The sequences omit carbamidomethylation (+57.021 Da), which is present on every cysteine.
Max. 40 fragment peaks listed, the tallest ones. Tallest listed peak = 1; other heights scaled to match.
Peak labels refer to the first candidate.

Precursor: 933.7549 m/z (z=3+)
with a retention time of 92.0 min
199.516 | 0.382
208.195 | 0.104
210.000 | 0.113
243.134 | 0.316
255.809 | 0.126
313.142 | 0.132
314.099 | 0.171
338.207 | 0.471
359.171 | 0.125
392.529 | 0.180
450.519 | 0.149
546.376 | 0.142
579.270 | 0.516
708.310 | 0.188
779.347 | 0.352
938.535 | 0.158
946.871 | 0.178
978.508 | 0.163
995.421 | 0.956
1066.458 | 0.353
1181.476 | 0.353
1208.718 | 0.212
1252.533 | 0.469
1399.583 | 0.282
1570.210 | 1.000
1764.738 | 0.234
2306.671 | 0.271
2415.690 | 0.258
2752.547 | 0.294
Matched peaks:
y4+ 579.270
y5+ 708.310
y6+ 779.347
y8+ 995.421
y9+ 1066.458
y10+ 1181.476
y11+ 1252.533
y12+ 1399.583
b3+ 338.207
int. LE 243.134
Possible identities:
* (-17.03)-QLLEDSLQAQQYFADASEAESWMR [0.90]
Mods: cyclisation to pyroglutamate on the N-terminus; Protein: Spectrin alpha chain (A0A5K4F8H0); Residues: 886-909; Measured neutral mass: 2798.243 Da; Stretches of unproven order: Q1-L3, E4-Y12, S17-E18, S21-R24

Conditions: The sample originates from Schistosoma mansoni. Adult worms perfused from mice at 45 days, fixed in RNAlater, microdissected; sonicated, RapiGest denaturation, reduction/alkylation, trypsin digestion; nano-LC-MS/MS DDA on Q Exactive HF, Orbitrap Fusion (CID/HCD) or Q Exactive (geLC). Proteins were proteolysed with trypsin.